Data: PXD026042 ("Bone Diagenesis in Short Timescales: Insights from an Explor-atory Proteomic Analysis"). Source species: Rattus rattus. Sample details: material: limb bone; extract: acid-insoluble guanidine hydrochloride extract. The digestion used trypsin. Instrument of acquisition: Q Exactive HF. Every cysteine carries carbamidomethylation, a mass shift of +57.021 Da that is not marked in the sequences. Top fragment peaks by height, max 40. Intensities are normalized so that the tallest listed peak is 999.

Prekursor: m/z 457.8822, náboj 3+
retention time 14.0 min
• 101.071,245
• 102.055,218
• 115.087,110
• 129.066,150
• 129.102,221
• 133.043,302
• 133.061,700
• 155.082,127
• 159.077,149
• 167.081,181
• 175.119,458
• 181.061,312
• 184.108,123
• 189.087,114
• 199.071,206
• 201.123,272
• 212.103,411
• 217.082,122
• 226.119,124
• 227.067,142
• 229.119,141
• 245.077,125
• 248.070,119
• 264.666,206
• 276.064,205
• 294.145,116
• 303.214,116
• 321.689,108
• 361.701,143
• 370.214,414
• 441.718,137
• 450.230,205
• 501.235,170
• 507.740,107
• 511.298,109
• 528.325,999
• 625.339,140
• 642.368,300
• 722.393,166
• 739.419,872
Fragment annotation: y1 +R at 175.12, y2 +K at 303.21, y4 +PQ at 528.33, y4(2+) at 264.67, y5 +N at 642.37, y5(2+) at 321.69, y6 +P at 739.42, y6(2+) at 370.21, y7(2+) +C at 450.23, y8(2+) +D at 507.74, b2 +ED at 245.08, y4-NH3 at 511.30, y5-NH3 at 625.34, y6-NH3 at 722.39, y6-NH3(2+) at 361.70, y7-NH3(2+) at 441.72, b2-H2O at 227.07, a1 at 102.06, a2 at 217.08, int PN-CO at 184.11, int DL-CO at 201.12, int PN at 212.10, int PQ at 226.12, int DL at 229.12, int DC-CO at 248.07, int DC at 276.06, immonium Q at 101.07, immonium C(cam) at 133.04
Leading candidate: EDLDCPNPQKR
Match confidence: near certain, 99%
Close rivals: none close
Mods: only the fixed ones; Bonds covered: 8 of 10; Observed mass: 1370.625 Da